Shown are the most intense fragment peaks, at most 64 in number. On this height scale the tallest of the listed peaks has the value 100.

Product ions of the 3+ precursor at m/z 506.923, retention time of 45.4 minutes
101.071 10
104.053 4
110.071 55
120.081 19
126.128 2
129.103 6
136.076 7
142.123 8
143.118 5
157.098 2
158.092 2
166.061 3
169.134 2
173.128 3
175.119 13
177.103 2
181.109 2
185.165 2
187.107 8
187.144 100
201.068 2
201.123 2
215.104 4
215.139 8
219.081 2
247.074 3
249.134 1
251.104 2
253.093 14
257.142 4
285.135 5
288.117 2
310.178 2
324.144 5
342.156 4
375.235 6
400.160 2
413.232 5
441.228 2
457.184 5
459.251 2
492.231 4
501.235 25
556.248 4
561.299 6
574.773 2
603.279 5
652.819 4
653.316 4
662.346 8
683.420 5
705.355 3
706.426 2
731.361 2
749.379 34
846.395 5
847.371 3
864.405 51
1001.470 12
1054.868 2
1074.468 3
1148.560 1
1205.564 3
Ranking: {"TIVGFHDSTGETVR": "almost certain, 99%"}
PTMs: none; Theoretical neutral mass: 1517.7474 Da; Intensity explained: 80%; Cleavages seen: 10 of 13; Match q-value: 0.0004; Protein match: Uncharacterized protein (JK351_12055, A0A8T5C3K6); Protein positions: 75-88
Identified fragments:
| m/z | ion |
|---|---|
| 175.119 | y1 |
| 375.235 | y3 |
| 561.299 | y5 |
| 662.346 | y6 |
| 749.379 | y7 |
| 864.405 | y8 |
| 1001.470 | y9 |
| 501.235 | y9^2 |
| 574.773 | y10^2 |
| 1205.564 | y11 |
| 603.279 | y11^2 |
| 652.819 | y12^2 |
| 215.139 | b2 |
| 158.092 | y1-17 |
| 846.395 | y8-18 |
| 847.371 | y8-17 |
| 492.231 | y9-18^2 |
| 187.144 | a2 |
| 129.103 | int VG-28 |
| 157.098 | int VG |
| 173.128 | int TV-28 |
| 201.123 | int TV |
| 253.093 | int HD |
| 257.142 | int FH-28 |
| 285.135 | int FH |
| 288.117 | int TGE |
| 342.156 | int GFH |
| 400.160 | int FHD |
| 441.228 | int VGFH |
| 457.184 | int GFHD |
| 110.071 | immonium H |
| 120.081 | immonium F |
| 653.316 | y12^2 iso1 |

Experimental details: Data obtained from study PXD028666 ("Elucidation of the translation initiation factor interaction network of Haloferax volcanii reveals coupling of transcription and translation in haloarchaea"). Taxon: Haloferax volcanii. Sample conditions: material: cytoplasmic extract, nickel affinity eluate; extract: His6-tag co-affinity isolation, tryptic digest. Cleaved with trypsin. Fragment spectra were generated by HCD and measured on LTQ Orbitrap Velos.